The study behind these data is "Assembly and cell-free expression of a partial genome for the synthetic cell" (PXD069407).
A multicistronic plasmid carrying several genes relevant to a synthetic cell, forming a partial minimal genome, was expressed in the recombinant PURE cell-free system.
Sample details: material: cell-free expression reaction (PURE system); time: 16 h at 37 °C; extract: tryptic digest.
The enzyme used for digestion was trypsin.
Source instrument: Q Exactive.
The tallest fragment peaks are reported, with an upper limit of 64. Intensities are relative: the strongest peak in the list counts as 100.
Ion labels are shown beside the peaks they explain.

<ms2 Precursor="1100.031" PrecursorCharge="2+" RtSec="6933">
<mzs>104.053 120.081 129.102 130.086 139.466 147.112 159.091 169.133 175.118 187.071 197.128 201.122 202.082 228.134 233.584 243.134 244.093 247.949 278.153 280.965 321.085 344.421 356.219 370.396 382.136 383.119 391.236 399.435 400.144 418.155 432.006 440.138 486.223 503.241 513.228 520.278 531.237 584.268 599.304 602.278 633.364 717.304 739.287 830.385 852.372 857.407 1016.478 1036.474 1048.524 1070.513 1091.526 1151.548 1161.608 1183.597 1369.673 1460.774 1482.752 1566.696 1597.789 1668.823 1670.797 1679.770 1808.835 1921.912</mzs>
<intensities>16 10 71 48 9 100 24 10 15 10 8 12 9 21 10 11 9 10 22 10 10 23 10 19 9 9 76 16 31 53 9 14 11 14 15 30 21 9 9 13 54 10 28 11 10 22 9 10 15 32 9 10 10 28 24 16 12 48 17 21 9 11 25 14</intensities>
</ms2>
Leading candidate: unidentified
Measured neutral mass: 2198.047 Da